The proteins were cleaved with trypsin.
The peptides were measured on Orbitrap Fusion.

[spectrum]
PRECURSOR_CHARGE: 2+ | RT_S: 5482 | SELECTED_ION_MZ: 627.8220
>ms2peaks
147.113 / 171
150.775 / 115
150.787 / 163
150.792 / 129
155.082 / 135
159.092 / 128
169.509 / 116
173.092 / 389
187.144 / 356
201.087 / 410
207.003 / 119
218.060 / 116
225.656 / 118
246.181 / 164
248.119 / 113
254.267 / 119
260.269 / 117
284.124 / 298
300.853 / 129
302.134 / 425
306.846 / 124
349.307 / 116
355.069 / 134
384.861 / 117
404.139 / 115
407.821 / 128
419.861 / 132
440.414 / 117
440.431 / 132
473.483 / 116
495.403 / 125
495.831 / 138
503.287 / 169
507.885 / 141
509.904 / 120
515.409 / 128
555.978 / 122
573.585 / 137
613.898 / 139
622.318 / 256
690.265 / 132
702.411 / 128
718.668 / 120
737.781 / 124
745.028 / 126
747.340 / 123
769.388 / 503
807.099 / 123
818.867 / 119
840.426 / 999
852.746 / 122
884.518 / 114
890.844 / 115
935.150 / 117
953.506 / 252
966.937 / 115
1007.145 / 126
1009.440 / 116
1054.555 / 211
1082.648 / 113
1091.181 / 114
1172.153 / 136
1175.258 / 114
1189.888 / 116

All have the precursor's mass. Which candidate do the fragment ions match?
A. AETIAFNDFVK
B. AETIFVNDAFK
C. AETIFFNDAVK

A, peptide AETIAFNDFVK.

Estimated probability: 0.99
Annotation: {"y1": 147.113, "y2": 246.181, "y5": 622.318, "y6": 769.388, "y7": 840.426, "y8": 953.506, "y9": 1054.555, "b2": 201.087, "b3": 302.134, "b3-H2O": 284.124, "a2": 173.092}